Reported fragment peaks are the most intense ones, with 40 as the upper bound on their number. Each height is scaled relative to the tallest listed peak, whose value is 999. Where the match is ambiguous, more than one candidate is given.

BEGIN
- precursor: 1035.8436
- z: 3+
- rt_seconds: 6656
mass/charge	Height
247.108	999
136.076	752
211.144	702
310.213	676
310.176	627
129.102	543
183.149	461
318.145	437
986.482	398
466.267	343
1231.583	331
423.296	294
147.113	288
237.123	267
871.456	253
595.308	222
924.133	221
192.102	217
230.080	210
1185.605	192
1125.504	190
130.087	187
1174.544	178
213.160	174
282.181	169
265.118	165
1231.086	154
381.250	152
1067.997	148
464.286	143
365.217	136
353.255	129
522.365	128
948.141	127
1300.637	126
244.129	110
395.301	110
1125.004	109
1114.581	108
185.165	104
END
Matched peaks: 247.108: b2-H2O+, 136.076: imm. Y, 211.144: int PL, 310.213: int PLV, 310.176: y2+, 129.102: y1-H2O+, 183.149: int PL-CO, 318.145: b3-H2O+, 986.482: y8+, 466.267: y4+, 1231.583: y22++ M+1, 423.296: int PLVL, 147.113: y1+, 237.123: a2+, 871.456: y7+, 595.308: y5+, 924.133: y25+++, 1185.605: y10+, 1125.504: y20++ M+1, 130.087: y1-NH3+, 1174.544: y21++, 213.160: int LV, 282.181: int APL, 265.118: b2+, 1231.086: y22++, 381.250: int APLV, 522.365: int PLVLV, 1300.637: y11+, 244.129: int DK, 1125.004: y20++, 1114.581: y9+, 185.165: int LV-CO
Candidate sequences: {"YTAPLVLVDKDTSDATDN[Deamidated]AKDYIEGVYK": "probable"}
Chemical formula: C138H213N31O50 | Monoisotopic mass: 3104.5078 Da | Backbone bonds with an ion: 14 of 27 | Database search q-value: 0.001 | Measured neutral mass: 3104.509 Da | Order taken from the database: Y1-T2, P4-V6, D9-D17, Y22-I23, G25-V26

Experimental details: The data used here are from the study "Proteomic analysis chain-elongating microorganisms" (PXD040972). The sample: organism: Clostridium kluyveri-dominated enrichment culture; material: cell pellet; medium: mineral medium. Protease used: trypsin. The mass spectrometer used was Q Exactive, with HCD as the fragmentation method.